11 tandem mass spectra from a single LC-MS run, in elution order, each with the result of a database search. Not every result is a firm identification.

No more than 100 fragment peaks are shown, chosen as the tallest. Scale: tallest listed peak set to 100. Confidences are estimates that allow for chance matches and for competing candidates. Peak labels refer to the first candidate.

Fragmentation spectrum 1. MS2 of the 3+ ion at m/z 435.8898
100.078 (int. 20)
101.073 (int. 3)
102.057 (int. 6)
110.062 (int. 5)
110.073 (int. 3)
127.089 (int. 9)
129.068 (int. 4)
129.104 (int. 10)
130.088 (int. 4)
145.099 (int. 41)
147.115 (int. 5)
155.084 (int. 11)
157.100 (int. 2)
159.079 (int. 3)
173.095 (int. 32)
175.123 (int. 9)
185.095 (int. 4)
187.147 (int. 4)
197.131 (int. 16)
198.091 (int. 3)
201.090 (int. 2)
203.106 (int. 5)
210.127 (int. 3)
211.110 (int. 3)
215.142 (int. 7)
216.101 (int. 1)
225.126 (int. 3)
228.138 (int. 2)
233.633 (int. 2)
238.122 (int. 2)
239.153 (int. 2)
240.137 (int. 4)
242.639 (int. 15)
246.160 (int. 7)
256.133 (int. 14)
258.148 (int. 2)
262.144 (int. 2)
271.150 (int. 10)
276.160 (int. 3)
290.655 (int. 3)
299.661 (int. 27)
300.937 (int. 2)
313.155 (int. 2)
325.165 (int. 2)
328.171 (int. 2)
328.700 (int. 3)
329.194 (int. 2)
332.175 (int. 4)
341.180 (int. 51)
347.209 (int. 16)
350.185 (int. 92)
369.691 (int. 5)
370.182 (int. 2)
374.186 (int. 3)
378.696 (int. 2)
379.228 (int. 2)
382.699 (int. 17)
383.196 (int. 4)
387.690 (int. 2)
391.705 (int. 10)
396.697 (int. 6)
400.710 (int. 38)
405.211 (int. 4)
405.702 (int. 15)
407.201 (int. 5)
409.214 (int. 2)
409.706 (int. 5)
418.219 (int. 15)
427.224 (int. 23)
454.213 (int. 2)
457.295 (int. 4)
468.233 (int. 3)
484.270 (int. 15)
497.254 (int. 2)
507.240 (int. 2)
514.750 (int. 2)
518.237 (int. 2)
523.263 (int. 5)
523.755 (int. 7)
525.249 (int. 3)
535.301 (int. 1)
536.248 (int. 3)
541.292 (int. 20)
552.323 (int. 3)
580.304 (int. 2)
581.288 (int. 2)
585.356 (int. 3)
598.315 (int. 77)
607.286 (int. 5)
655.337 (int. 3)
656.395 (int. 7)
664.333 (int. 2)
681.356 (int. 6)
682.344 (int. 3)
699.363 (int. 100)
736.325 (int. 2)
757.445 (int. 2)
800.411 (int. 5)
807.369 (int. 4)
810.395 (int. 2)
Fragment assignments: 147.12 (y1 +K); 276.16 (y2 +E); 407.20 (y3 +M); 536.25 (y4 +E); 607.29 (y5 +A); 736.33 (y6 +E); 807.37 (y7 +A); 468.23 (y8^2+ +K); 350.19 (b6^2+); 129.10 (y1-18); 130.09 (y1-17); 258.15 (y2-18); 518.24 (y4-18); 523.26 (y9-18^2+); 523.76 (y9-17^2+); 580.30 (y10-17^2+); 225.13 (b2-18); 552.32 (b5-18); 681.36 (b6-18); 682.34 (b6-17); 341.18 (b6-18^2+); 507.24 (b9-17^2+); 102.06 (a1); 215.14 (a2); 101.07 (imm Q)
Ranked matches:
  EIQKAEAEMEK [0.99]

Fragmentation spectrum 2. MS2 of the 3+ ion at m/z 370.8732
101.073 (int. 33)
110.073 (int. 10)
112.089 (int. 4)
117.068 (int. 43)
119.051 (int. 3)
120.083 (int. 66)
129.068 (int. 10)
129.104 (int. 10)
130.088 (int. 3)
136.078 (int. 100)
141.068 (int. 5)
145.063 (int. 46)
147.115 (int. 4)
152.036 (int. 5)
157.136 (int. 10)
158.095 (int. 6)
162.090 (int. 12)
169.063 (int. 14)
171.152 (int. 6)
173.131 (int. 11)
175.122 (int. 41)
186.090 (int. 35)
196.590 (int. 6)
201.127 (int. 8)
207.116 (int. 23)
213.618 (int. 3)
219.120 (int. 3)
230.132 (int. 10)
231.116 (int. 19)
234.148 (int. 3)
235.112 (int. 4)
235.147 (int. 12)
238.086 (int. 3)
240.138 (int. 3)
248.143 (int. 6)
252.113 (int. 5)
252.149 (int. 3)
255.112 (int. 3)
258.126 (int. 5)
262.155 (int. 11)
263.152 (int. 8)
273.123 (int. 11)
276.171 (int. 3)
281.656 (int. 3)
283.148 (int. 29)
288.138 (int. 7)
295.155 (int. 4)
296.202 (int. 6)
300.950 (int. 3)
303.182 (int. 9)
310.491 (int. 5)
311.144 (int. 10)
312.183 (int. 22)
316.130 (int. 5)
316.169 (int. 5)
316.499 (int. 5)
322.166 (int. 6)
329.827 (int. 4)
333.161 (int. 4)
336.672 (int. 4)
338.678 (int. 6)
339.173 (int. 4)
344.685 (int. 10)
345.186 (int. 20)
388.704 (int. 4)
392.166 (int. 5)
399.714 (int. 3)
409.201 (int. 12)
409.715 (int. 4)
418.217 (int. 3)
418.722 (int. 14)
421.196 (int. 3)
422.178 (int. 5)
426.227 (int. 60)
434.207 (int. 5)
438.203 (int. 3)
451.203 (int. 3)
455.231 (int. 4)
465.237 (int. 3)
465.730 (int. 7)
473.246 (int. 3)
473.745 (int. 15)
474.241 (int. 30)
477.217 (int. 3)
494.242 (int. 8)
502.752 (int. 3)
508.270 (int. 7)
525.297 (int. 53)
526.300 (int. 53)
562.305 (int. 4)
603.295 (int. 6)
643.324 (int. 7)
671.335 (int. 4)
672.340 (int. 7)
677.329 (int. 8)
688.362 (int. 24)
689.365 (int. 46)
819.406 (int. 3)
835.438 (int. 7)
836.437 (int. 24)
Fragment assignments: 147.12 (y1 +K); 145.06 (b2 +SG); 273.12 (b3 +Q); 477.22 (b5 +FG); 689.37 (b7 +LV); 836.44 (b8 +F); 129.10 (y1-18); 130.09 (y1-17); 255.11 (b3-18); 672.34 (b7-17); 819.41 (b8-17); 117.07 (a2); 333.16 (internal GQF); 101.07 (imm Q); 120.08 (imm F)
Ranked matches:
  SGQFGLVFQK [0.70]
  none of these [0.30]

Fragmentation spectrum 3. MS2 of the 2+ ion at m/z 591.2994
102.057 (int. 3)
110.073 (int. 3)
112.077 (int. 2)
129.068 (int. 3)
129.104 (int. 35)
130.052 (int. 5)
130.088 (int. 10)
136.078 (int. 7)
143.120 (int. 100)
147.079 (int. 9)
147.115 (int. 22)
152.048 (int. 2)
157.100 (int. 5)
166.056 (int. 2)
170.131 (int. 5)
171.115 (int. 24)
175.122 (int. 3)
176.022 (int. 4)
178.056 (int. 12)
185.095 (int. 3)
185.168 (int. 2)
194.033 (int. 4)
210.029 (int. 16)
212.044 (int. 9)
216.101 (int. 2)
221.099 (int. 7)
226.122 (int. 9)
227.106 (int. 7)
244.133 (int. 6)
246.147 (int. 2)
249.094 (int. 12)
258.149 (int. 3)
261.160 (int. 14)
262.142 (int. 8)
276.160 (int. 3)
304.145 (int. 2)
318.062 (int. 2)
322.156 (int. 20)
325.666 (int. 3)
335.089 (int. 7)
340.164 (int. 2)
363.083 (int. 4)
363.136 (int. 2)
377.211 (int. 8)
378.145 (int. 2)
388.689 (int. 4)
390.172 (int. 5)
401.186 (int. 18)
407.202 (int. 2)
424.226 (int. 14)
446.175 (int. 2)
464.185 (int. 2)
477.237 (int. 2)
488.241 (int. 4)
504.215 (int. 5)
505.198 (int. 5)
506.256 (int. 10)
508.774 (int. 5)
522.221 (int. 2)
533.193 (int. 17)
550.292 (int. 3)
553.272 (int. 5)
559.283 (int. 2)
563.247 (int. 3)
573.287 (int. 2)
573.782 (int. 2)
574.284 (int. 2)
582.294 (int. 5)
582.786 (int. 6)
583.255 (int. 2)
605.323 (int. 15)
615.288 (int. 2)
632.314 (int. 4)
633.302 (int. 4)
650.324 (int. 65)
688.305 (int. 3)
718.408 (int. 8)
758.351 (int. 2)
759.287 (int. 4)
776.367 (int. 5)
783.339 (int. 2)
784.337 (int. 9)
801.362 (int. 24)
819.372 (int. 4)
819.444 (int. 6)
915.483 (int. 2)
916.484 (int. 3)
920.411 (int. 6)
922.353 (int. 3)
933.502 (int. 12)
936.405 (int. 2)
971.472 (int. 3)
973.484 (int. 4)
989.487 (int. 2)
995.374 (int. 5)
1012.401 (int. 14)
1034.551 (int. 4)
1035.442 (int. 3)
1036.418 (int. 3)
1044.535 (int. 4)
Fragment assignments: 147.12 (y1 +K); 276.16 (y2 +E); 377.21 (y3 +T); 506.26 (y4 +E); 605.32 (y5 +V); 718.41 (y6 +L); 933.50 (y8 +NT); 1034.55 (y9 +T); 249.09 (b2 +M(+15.99)T); 363.14 (b3 +N); 464.19 (b4 +T); 129.10 (y1-18); 130.09 (y1-17); 258.15 (y2-18); 488.24 (y4-18); 915.48 (y8-18); 916.48 (y8-17); 508.77 (y9-18^2+); 185.10 (b2-64); 446.18 (b4-18); 221.10 (a2); 582.29 (p-18^2+); 582.79 (p-17^2+); 102.06 (imm E)
Ranked matches:
  M(+15.99)TNTLVETEK [0.99]

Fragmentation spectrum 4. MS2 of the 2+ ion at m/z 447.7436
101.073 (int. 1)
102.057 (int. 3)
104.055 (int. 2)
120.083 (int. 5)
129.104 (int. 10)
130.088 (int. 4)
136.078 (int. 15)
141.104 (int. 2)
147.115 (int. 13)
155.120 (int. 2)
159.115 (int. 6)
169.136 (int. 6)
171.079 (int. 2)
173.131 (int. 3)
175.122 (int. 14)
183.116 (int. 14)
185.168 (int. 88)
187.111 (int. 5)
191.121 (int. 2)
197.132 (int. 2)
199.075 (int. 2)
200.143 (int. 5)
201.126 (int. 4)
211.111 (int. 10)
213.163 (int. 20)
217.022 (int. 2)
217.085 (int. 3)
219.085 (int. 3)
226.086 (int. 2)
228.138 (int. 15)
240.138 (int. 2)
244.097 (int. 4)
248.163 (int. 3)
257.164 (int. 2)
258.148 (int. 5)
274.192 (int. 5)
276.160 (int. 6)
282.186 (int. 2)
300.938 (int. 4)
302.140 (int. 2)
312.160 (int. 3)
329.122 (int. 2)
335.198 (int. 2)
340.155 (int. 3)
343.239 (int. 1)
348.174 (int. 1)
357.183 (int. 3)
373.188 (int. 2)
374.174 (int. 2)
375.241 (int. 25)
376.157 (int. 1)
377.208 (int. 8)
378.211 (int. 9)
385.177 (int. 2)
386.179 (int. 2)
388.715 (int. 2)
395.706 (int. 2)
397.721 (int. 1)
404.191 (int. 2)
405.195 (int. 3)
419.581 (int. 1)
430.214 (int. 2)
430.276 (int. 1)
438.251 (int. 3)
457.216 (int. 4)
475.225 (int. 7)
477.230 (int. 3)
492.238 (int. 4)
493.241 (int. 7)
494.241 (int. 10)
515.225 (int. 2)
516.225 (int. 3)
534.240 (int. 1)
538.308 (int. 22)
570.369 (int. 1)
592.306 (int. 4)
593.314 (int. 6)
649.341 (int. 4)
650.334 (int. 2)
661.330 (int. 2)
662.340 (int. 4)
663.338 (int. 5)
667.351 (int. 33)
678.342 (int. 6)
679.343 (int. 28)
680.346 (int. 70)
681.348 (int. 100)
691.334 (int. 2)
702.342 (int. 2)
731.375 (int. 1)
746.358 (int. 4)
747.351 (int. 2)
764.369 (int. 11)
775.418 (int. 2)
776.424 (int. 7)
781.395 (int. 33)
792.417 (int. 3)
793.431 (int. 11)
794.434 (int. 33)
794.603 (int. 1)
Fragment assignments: 175.12 (y1 +R); 274.19 (y2 +V); 375.24 (y3 +T); 538.31 (y4 +Y); 667.35 (y5 +E); 781.40 (y6 +N); 228.14 (b2 +LN); 357.18 (b3 +E); 257.16 (y2-17); 649.34 (y5-18); 764.37 (y6-17); 211.11 (b2-17); 340.16 (b3-17); 200.14 (a2); 102.06 (imm E); 136.08 (imm Y)
Ranked matches:
  LNEYTVR [0.99]

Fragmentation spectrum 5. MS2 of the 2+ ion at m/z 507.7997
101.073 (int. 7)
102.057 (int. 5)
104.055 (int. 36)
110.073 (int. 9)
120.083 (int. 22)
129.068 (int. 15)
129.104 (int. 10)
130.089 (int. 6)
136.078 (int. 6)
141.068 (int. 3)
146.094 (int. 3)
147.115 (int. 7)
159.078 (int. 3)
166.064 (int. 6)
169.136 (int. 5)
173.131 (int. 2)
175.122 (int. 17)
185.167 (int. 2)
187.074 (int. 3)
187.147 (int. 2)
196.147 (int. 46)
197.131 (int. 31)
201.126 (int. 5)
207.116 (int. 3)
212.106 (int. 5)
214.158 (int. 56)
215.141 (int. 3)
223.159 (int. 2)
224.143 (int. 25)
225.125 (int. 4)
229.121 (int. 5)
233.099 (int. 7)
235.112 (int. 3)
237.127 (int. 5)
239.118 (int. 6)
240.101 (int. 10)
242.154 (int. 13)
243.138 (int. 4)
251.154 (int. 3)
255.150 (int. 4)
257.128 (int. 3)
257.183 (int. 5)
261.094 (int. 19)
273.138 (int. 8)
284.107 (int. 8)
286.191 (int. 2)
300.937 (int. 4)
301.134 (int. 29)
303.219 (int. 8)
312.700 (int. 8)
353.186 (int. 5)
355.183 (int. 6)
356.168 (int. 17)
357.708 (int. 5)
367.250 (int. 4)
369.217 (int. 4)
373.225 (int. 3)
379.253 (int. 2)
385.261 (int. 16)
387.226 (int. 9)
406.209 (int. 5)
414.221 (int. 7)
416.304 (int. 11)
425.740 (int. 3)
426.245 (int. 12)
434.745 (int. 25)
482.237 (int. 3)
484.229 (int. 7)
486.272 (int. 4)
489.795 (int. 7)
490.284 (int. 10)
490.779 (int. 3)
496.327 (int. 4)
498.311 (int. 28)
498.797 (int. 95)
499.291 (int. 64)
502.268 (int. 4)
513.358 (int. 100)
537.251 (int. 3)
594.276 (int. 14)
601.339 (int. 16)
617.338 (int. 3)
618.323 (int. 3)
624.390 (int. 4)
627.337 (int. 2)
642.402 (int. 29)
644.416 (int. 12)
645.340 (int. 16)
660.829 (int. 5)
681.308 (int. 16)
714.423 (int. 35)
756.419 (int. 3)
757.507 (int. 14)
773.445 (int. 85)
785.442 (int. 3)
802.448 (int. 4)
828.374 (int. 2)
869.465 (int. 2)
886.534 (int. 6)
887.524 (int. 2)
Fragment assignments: 147.12 (y1 +K); 303.22 (y2 +R); 416.30 (y3 +L); 513.36 (y4 +P); 257.18 (y4^2+); 642.40 (y5 +E); 773.45 (y6 +M); 387.23 (y6^2+); 886.53 (y7 +I); 242.15 (b2 +QI); 434.75 (b7^2+); 129.10 (y1-18); 130.09 (y1-17); 286.19 (y2-17); 496.33 (y4-17); 624.39 (y5-18); 312.70 (y5-18^2+); 756.42 (y6-17); 224.14 (b2-18); 225.13 (b2-17); 355.18 (b3-18); 356.17 (b3-17); 484.23 (b4-18); 425.74 (b7-18^2+); 101.07 (a1); 214.16 (a2); 498.80 (p-18^2+); 499.29 (p-17^2+); 367.25 (internal PLR); 102.06 (imm E); 104.06 (imm M)
Ranked matches:
  QIMEPLRK [0.99]

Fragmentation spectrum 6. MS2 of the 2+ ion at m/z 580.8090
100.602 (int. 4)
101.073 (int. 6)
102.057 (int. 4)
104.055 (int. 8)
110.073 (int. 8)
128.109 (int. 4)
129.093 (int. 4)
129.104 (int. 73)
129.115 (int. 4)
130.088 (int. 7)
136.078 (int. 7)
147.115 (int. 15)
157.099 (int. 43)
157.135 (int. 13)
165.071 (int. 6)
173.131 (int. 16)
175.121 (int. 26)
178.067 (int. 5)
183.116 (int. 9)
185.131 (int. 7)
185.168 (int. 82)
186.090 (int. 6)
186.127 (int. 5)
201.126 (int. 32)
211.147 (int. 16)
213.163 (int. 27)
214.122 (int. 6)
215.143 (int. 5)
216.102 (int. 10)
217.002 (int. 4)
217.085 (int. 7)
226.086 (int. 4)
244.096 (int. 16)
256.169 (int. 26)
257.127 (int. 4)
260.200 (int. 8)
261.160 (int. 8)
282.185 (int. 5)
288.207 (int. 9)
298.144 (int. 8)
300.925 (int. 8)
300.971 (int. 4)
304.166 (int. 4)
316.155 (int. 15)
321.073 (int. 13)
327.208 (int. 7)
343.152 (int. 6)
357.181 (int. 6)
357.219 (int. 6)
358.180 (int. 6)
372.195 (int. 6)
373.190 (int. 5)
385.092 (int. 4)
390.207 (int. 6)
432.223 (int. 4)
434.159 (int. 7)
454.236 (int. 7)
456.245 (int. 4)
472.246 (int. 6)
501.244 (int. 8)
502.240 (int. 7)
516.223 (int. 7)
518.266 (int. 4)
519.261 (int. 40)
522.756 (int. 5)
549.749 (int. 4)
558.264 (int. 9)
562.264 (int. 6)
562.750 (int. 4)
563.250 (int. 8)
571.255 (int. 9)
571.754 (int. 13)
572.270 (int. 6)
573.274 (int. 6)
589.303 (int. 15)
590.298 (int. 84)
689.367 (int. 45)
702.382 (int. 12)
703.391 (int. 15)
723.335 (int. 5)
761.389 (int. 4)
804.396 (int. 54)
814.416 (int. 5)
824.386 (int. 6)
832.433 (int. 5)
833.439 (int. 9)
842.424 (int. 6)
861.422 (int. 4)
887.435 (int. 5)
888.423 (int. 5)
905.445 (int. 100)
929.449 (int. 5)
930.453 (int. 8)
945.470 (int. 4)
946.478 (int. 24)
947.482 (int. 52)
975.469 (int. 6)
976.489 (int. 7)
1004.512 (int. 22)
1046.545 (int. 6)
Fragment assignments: 175.12 (y1 +R); 304.17 (y2 +E); 432.22 (y3 +Q); 519.26 (y4 +S); 590.30 (y5 +A); 689.37 (y6 +V); 804.40 (y7 +D); 905.45 (y8 +T); 1004.51 (y9 +V); 157.10 (b2 +GV); 256.17 (b3 +V); 357.22 (b4 +T); 472.25 (b5 +D); 501.24 (y4-18); 573.27 (y5-17); 887.44 (y8-18); 888.42 (y8-17); 454.24 (b5-18); 129.10 (a2); 173.13 (internal VT-28); 183.12 (internal VT-18); 201.13 (internal VT); 216.10 (internal SQ); 217.09 (internal TD); 298.14 (internal VTD-18); 316.16 (internal VTD); 101.07 (imm Q); 102.06 (imm E); 129.12 (imm R)
Ranked matches:
  GVVTDVASQER [0.99]
Probable co-eluting peptide: LVNELAQENK/2 at m/z 579.32, with 147.12 (y1); 213.16 (b2); 261.16 (y2); 327.21 (b3); 390.21 (y3); 518.27 (y4); 589.30 (y5); 945.47 (y8)

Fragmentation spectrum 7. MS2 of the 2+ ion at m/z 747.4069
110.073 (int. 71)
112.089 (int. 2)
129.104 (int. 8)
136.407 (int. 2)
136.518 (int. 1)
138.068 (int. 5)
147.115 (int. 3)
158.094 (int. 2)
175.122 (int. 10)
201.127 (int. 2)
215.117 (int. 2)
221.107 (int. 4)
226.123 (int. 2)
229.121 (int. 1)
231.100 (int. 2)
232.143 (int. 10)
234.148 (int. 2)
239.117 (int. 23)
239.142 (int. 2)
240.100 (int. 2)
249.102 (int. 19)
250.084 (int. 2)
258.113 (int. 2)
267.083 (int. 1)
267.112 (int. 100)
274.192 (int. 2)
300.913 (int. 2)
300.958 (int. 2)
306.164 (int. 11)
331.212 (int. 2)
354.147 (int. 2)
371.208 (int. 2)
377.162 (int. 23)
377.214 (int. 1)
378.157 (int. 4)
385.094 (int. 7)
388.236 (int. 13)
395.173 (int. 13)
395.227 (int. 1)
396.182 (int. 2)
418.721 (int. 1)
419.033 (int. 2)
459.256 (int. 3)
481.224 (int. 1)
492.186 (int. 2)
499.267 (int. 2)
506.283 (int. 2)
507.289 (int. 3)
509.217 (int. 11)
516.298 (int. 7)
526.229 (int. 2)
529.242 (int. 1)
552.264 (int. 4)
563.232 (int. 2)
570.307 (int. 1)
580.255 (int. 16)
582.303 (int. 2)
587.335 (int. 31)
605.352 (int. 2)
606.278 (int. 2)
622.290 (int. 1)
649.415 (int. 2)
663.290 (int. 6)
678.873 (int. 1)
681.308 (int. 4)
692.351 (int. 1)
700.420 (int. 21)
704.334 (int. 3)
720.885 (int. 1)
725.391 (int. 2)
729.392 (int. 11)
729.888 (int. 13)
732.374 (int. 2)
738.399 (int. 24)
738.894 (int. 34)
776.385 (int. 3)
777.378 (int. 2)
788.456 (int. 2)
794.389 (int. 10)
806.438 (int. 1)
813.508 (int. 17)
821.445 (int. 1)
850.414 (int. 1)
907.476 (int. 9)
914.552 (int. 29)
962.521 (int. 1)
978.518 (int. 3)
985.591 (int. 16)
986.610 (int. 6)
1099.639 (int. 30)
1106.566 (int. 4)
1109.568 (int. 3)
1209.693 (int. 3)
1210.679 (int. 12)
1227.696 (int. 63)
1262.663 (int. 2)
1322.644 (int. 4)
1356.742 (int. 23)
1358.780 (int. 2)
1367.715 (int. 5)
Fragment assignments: 175.12 (y1 +R); 232.14 (y2 +G); 331.21 (y3 +V); 388.24 (y4 +G); 516.30 (y5 +Q); 587.34 (y6 +A); 700.42 (y7 +I); 813.51 (y8 +L); 914.55 (y9 +T); 985.59 (y10 +A); 1099.64 (y11 +N); 1227.70 (y12 +Q); 1356.74 (y13 +E); 678.87 (y13^2+); 267.11 (b2 +HE); 395.17 (b3 +Q); 509.22 (b4 +N); 580.26 (b5 +A); 681.31 (b6 +T); 794.39 (b7 +L); 907.48 (b8 +I); 978.52 (b9 +A); 1106.57 (b10 +Q); 582.30 (b11^2+ +G); 1262.66 (b12 +V); 158.09 (y1-17); 215.12 (y2-17); 371.21 (y4-17); 499.27 (y5-17); 570.31 (y6-17); 1209.69 (y12-18); 1210.68 (y12-17); 605.35 (y12-18^2+); 249.10 (b2-18); 377.16 (b3-18); 492.19 (b4-17); 563.23 (b5-17); 663.29 (b6-18); 776.39 (b7-18); 239.12 (a2); 481.22 (a4); 552.26 (a5); 738.40 (p-18^2+); 738.89 (p-17^2+); 240.10 (internal EQ-18); 258.11 (internal EQ); 110.07 (imm H); 112.09 (imm R-17)
Ranked matches:
  HEQNATLIAQGVGR [0.99]

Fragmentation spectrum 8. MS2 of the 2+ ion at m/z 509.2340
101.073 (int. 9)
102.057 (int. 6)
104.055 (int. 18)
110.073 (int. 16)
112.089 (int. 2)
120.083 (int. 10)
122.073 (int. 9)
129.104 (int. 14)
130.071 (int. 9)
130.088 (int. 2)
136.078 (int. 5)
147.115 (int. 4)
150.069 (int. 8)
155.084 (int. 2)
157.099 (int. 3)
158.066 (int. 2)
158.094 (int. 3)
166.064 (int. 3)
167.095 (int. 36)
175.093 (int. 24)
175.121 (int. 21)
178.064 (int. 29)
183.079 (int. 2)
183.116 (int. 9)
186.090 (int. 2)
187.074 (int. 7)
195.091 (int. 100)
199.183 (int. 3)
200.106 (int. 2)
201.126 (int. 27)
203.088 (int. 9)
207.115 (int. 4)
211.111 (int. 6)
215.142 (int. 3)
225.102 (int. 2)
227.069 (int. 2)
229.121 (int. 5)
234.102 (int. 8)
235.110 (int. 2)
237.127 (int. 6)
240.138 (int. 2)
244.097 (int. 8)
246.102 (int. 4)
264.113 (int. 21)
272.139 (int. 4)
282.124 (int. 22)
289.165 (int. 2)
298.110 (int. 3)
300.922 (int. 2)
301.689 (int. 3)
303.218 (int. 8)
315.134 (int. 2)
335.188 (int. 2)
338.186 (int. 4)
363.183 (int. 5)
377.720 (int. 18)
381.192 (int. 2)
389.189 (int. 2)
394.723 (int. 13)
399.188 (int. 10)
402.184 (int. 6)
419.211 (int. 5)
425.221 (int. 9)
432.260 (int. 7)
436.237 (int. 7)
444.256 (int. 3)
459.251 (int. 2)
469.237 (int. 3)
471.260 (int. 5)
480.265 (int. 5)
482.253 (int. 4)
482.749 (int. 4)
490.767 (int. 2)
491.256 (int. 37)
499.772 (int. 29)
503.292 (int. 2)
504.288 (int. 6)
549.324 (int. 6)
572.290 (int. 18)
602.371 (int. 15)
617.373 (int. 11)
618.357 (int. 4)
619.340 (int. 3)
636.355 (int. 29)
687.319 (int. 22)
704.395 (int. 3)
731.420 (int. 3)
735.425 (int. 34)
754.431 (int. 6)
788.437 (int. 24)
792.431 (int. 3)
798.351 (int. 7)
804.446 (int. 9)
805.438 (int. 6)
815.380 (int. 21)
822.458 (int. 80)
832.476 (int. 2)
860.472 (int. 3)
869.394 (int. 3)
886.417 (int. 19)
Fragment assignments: 175.12 (y1 +R); 338.19 (y2 +Y); 425.22 (y3 +S); 572.29 (y4 +F); 687.32 (y5 +D); 815.38 (y6 +Q); 886.42 (y7 +A); 203.09 (b2 +MA); 158.09 (y1-17); 798.35 (y6-17); 399.19 (y6-18^2+); 869.39 (y7-17); 175.09 (a2); 101.07 (imm Q); 104.06 (imm M); 112.09 (imm R-17); 120.08 (imm F); 136.08 (imm Y)
Ranked matches:
  MAQDFSYR [0.99]

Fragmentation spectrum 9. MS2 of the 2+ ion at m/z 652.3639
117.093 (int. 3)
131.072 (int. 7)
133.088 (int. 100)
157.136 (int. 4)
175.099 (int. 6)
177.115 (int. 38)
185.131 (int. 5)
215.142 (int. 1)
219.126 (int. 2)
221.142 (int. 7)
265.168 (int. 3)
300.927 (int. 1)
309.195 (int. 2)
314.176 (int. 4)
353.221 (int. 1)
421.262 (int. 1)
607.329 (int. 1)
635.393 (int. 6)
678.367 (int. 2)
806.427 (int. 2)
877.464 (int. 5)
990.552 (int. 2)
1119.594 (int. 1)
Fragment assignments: 421.26 (y3 +FVR); 607.33 (y5 +AD); 678.37 (y6 +A); 806.43 (y7 +Q); 877.46 (y8 +A); 990.55 (y9 +I); 1119.59 (y10 +E); 185.13 (b2 +AL); 314.18 (b3 +E); 157.14 (a2)
Ranked matches:
  ALEIAQAADFVR [0.90]

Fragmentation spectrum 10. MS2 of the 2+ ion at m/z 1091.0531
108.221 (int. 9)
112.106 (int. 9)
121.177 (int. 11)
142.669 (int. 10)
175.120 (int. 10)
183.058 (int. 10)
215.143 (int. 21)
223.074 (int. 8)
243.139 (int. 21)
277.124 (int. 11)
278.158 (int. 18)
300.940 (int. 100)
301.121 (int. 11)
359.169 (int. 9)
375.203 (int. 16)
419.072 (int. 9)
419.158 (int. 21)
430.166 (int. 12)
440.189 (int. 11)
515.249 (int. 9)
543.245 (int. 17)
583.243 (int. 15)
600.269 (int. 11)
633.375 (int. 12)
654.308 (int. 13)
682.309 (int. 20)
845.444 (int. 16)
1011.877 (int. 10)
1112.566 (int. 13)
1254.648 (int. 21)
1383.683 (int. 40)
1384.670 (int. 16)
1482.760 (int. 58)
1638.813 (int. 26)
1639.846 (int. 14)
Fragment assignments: 278.16 (y2 +MK); 633.38 (y5 +LIE); 1254.65 (y10); 1383.68 (y11 +E); 1482.76 (y12 +V); 1638.81 (y14 +GV); 243.14 (b2 +LE); 543.25 (b5 +DNA); 600.27 (b6 +G); 583.24 (b6-17); 682.31 (b7-17); 215.14 (a2); 515.25 (a5)
Ranked matches:
  LEDNAGVVEYSLEELIEMK [0.90]

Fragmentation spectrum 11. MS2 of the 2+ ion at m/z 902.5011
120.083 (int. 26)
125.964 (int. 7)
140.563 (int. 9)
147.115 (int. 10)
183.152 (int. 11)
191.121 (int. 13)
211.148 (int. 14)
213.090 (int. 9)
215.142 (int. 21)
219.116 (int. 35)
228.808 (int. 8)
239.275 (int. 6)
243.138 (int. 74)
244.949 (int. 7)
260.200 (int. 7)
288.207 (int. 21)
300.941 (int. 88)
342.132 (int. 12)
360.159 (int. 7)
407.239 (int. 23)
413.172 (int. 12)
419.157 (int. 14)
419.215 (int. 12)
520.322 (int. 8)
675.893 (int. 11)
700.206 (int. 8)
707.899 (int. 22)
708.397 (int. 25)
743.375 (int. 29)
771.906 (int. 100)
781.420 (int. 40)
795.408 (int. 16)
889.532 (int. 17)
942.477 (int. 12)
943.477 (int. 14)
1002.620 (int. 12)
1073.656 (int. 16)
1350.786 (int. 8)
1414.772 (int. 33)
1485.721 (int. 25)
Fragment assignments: 147.12 (y1 +K); 260.20 (y2 +I); 407.24 (y3 +M(+15.99)); 520.32 (y4 +L); 889.53 (y7 +QQL); 1002.62 (y8 +L); 1073.66 (y9 +A); 1414.77 (y12 +PDE); 707.90 (y12^2+); 243.14 (b2 +IE); 1350.79 (y12-64); 675.89 (y12-64^2+); 215.14 (a2); 342.13 (internal PDE); 360.16 (internal FPD); 413.17 (internal PDEA); 120.08 (imm F); 708.40 (y12^2+ iso1)
Ranked matches:
  IEFPDEALQQLLM(+15.99)IK [0.90]

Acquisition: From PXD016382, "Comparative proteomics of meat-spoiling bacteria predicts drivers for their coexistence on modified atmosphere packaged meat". The sample: material: bacterial cells; medium: meat simulation medium; time: exponential growth phase. The enzyme used for digestion was trypsin. MS/MS on Q Exactive HF-X, fragmentation by HCD.